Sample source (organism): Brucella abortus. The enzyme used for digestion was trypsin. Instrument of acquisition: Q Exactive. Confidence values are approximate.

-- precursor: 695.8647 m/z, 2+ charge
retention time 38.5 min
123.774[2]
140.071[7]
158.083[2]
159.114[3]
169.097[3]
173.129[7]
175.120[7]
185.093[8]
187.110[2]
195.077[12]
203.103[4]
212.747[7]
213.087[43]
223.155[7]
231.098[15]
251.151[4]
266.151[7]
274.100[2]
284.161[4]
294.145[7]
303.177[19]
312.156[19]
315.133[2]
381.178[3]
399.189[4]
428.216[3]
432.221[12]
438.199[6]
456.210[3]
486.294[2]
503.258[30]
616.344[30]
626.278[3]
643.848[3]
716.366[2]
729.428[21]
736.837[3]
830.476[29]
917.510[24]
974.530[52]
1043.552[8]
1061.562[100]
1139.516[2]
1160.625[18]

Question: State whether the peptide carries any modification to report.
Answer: No reportable modification.

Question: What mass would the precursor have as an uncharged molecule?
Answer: From (m/z − 1.00728) × 2 we get 1389.715 Da.

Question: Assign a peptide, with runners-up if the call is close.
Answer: {"ETVSGSTLLAEQR": 0.99}

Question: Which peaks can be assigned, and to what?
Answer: 159.114: internal-VS-CO | 169.097: internal-VS-H2O | 175.120: y1+ | 187.110: internal-VS | 203.103: a2+ | 213.087: b2-H2O+ | 231.098: b2+ | 303.177: y2+ | 312.156: b3-H2O+ | 399.189: b4-H2O+ | 432.221: y3+ | 456.210: b5-H2O+ | 503.258: y4+ | 616.344: y5+ | 729.428: y6+ | 830.476: y7+ | 917.510: y8+ | 974.530: y9+ | 1043.552: y10-H2O+ | 1061.562: y10+ | 1160.625: y11+

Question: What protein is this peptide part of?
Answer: Protein HflC (hflC, Q57CB2), residues 107 to 119.